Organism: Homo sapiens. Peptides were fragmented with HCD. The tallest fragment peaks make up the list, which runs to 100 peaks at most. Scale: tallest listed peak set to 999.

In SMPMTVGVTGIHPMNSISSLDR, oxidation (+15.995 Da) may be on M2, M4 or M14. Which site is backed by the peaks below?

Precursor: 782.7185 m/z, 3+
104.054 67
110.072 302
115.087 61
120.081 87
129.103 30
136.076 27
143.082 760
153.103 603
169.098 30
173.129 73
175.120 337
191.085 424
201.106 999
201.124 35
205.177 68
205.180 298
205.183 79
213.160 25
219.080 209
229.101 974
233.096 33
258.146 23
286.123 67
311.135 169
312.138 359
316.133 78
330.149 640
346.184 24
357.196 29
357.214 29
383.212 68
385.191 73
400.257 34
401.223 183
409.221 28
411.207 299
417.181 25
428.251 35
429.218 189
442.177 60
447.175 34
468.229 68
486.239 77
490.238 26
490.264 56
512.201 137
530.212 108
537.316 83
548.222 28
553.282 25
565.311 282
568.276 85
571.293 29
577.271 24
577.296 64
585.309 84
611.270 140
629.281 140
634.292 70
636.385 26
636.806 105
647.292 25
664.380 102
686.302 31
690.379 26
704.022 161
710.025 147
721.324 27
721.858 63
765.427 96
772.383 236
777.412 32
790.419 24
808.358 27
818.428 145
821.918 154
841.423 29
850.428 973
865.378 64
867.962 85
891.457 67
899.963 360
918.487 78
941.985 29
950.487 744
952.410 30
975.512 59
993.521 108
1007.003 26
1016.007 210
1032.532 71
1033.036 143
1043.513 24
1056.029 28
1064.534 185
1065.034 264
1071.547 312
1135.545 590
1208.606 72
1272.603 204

The modified residue is M14: SMPMTVGVTGIHPM[+15.9949]NSISSLDR. The assignment to M14 agrees with y16++ at 850.428, y18++ at 950.487 and y10 at 1135.545, while the assignment to M4 does not. Judged by y16++ at 850.428, y18++ at 950.487 and y10 at 1135.545, the fit is to M14 and not to M2.

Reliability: 99%
Annotation: 104.054 (immonium M); 110.072 (immonium H); 175.120 (y1); 191.085 (a2); 219.080 (b2); 258.146 (internal-TVG); 312.138 (internal-PMT-H2O); 316.133 (b3); 330.149 (internal-PMT); 357.214 (internal-TVGV); 409.221 (internal-TGIH); 429.218 (internal-PMTV); 447.175 (b4); 486.239 (internal-PMTVG); 490.264 (y4); 530.212 (b5-H2O); 548.222 (b5); 568.276 (y10++); 577.296 (y5); 585.309 (internal-PMTVGV); 629.281 (b6-H2O); 636.806 (y11++); 647.292 (b6); 686.302 (b7-H2O); 690.379 (y6); 710.025 (y20+++); 721.858 (y13++); 772.383 (y14++); 777.412 (y7); 818.428 (y16-CH4SO++); 821.918 (y15++); 841.423 (y16-H2O++); 850.428 (y16++); 867.962 (y17-CH4SO++); 891.457 (y8); 899.963 (y17++); 918.487 (y18-CH4SO++); 950.487 (y18++); 1007.003 (y19-H2O++); 1016.007 (y19++); 1032.532 (y20-CH4SO++); 1033.036 (y20-CH4SO++ isotope); 1056.029 (y20-NH3++); 1064.534 (y20++); 1065.034 (y20++ isotope); 1071.547 (y10-CH4SO); 1135.545 (y10); 1208.606 (y11-CH4SO); 1272.603 (y11)